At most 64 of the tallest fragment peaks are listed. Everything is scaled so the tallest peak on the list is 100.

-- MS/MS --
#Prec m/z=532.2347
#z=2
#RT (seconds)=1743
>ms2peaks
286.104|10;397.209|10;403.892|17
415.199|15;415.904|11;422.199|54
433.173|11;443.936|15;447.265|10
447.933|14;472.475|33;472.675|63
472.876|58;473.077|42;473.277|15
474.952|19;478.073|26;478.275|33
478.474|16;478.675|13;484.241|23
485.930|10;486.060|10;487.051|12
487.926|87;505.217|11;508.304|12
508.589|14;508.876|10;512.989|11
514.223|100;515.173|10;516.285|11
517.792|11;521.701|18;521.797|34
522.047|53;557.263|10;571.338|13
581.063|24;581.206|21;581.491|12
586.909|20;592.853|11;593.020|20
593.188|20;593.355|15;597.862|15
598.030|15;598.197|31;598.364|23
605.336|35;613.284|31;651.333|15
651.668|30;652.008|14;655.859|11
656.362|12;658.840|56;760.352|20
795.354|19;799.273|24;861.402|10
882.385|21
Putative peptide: DSTFESKSY (confidence 90%)
Mods: none
Molecular formula: C46H66N10O19
Explained intensity: 14%
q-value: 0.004
Protein match: Fibrinogen alpha chain (FGA, P02671)
Organism: Homo sapiens
Precursor neutral mass: 1062.455 Da
Residues whose order the peaks leave open: D1-S2
Fragment ions: y3 (397.209), y4 (484.241), y5 (613.284), y6 (760.352), y7 (861.402), b7 (795.354), b8 (882.385), y7-H2O++ (422.199), b3-H2O (286.104), b4-H2O (433.173)

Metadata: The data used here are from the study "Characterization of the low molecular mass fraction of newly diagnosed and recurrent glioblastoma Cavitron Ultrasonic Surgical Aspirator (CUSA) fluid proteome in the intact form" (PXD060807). The sample was obtained from Homo sapiens. Conditions of this sample: material: CUSA fluid from 5-ALA negative periphery; clinical group: newly diagnosed glioblastoma; extract: <10 kDa filtrate, intact peptides (FASP); pooling: pooled across patients. Undigested sample; no protease applied. What were the spectra measured on? LTQ Orbitrap Elite.